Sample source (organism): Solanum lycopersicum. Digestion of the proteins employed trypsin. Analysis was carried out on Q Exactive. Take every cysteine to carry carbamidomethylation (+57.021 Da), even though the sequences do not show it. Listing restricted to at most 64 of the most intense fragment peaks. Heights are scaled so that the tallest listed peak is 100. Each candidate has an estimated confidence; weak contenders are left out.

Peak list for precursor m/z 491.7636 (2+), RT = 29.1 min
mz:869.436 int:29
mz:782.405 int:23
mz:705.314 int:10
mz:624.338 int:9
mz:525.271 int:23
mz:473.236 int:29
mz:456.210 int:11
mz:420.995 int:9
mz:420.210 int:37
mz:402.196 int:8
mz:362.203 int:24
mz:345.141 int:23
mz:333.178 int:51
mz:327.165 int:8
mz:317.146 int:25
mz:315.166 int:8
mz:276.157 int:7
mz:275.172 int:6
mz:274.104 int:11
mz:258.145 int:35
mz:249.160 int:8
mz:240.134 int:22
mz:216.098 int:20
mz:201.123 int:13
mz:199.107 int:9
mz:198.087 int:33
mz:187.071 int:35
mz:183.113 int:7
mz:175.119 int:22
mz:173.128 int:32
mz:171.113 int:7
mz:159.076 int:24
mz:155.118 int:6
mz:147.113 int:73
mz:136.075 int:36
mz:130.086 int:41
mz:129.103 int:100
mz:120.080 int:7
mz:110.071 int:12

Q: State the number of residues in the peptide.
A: A total of 9 residues.

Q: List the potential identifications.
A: LSGTVYSQK (firm)

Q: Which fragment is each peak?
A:
129.103	y1-H2O
130.086	y1-NH3
136.075	imm. Y
147.113	y1
159.076	internal-GT
173.128	a2
183.113	b2-H2O
198.087	internal-SQ-H2O
201.123	b2
216.098	internal-SQ
240.134	b3-H2O
258.145	b3
275.172	y2
362.203	y3
525.271	y4
624.338	y5
782.405	y7
869.436	y8

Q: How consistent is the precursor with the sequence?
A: Calculated m/z: 491.7638; error: -0.5 ppm.

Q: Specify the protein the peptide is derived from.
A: Uncharacterized protein (A0A3Q7I4H3), residues 97 to 105.

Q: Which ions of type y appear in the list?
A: y1, y2, y3, y4, y5, y7 and y8.